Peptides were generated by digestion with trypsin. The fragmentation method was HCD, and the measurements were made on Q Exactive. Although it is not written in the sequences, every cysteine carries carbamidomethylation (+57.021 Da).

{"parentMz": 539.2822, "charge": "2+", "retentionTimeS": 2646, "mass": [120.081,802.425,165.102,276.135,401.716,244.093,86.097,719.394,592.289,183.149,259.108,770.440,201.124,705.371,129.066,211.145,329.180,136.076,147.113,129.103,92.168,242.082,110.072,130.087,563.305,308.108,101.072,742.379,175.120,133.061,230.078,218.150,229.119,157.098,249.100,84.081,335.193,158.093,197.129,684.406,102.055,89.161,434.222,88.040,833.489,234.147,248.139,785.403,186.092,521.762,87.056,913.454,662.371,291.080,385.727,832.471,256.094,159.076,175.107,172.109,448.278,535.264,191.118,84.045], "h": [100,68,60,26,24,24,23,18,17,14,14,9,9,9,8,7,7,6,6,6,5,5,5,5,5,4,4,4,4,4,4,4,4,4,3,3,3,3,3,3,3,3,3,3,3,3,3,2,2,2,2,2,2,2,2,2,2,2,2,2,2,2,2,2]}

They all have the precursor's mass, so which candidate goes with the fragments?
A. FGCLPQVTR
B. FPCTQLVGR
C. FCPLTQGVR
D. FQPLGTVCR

The answer is D. Matched ions (b and y): 1 for A, 1 for B, 4 for C and 8 for D.

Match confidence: confident
Identified fragments:
84.045	immonium Q-NH3
86.097	immonium L/I
101.072	immonium Q
120.081	immonium F
158.093	y1-NH3
159.076	int. GT
175.120	y1
183.149	int. PL-CO
201.124	int. TV
211.145	int. PL
248.139	a2
259.108	b2-NH3
276.135	b2
401.716	y7^2
434.222	y3
535.264	y4
592.289	y5
705.371	y6
785.403	y7-NH3
802.425	y7
913.454	y8-NH3
Apparently also in the isolation window: AGDLGVDLTSK (2+, m/z 538.29): b2 129.066, y1 147.113, y2 234.147, b3 244.093, y3 335.193, y4 448.278, y5 563.305, y6 662.371, y7 719.394